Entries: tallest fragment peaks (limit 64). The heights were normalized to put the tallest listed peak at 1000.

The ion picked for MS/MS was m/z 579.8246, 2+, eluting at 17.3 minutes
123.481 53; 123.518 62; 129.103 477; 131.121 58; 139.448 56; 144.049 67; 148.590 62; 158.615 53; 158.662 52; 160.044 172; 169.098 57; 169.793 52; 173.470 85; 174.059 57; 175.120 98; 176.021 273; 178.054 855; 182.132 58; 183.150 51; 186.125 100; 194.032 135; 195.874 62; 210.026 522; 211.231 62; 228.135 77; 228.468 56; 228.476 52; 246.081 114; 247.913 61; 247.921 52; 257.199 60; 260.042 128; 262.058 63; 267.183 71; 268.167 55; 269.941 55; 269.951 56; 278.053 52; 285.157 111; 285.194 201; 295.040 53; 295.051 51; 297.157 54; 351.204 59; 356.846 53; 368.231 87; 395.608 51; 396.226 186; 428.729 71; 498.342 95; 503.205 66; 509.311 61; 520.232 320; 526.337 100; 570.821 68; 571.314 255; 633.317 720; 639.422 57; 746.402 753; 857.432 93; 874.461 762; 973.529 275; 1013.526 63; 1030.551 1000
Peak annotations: y1 +R = 175.12; y4 +NC[Carbamidomethyl]A = 520.23; y5 +I = 633.32; y6 +I = 746.40; y7 +Q = 874.46; y8 +V = 973.53; y9 +G = 1030.55; b2 +KG = 186.13; b3 +V = 285.19; b5 +QI = 526.34; b6 +I = 639.42; y4-17 = 503.21; y7-17 = 857.43; y9-17 = 1013.53; b2-17 = 169.10; b3-18 = 267.18; b3-17 = 268.17; b4-17 = 396.23; b5-17 = 509.31; b7-18^2 = 368.23; a3 = 257.20; a5 = 498.34; p-18^2 = 570.82; p-17^2 = 571.31; internal-VQ = 228.14; internal-GVQ = 285.16
Sequence: KGVQIINC[Carbamidomethyl]AR, 99%
PTMs: carbamidomethylation on C8
Elemental formula: C48H87N17O14S
Calculated monoisotopic mass: 1157.6339 Da
Share of listed intensity explained: 57%
Backbone bonds with an ion: 7 of 9
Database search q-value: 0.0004
Protein match: D-3-phosphoglycerate dehydrogenase (serA, Q1PZY1)
Location: 231-240
Precursor neutral mass: 1157.635 Da
Order taken from the database: N7-A9

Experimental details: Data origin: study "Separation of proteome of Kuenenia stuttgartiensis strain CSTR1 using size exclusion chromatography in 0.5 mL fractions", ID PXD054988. The biological material was derived from Candidatus Kuenenia stuttgartensis. Experimental condition: run type: fraction series; strain: CSTR1; material: cell extract; extract: size exclusion fraction F18 (0.5 mL); fraction: F18. The peptides result from digestion with trypsin. MS2 spectra: HCD, acquired on Orbitrap Fusion.